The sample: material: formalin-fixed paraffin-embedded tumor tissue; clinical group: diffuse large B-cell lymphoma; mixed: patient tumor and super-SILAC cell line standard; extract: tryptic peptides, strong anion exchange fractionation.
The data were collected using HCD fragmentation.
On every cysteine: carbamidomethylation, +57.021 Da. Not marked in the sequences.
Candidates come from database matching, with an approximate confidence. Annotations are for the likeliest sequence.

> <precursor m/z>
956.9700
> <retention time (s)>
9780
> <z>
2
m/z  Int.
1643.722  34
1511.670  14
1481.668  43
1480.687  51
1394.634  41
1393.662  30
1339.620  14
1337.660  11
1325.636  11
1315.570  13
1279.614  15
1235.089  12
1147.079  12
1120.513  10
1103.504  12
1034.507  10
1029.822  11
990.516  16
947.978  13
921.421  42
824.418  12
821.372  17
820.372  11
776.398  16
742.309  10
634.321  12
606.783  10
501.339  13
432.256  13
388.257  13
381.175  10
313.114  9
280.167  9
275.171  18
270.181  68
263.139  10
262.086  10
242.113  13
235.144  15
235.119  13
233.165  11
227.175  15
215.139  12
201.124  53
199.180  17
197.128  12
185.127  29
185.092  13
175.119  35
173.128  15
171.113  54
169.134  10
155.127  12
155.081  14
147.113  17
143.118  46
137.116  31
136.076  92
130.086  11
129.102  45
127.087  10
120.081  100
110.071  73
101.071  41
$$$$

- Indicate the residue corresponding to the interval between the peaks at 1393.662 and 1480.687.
  With a residue mass of 87.032, serine (S) matches the gap of 87.025.

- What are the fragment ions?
  m/z 147.113: y1 +K
m/z 275.171: y3 +GA
m/z 388.257: y4 +L
m/z 501.339: y5 +L
m/z 776.398: y7 +CD
m/z 990.516: y9 +TI
m/z 1279.614: y12 +SSD
m/z 1393.662: y14 +GG
m/z 1480.687: y15 +S
m/z 171.113: b2 +GI
m/z 270.181: b3 +V
m/z 634.321: b7
m/z 129.102: y1-H2O
m/z 130.086: y1-NH3
m/z 201.124: y2-NH3
m/z 143.118: a2
m/z 947.978: p-H2O 2+
m/z 136.076: imm Y

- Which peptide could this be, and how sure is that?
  {"GIVYSGGSSDTICDLLGAK": 0.99}

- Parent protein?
  Cytosolic purine 5'-nucleotidase (NT5C2, P49902), residues 324 to 342.

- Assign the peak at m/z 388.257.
  At m/z 388.257 the ion is y4, which denotes the last 4 residues (LGAK), charge 1+.

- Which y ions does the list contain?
  y1, y3, y4, y5, y7, y9, y12, y14 and y15.

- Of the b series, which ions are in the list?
  b2, b3 and b7.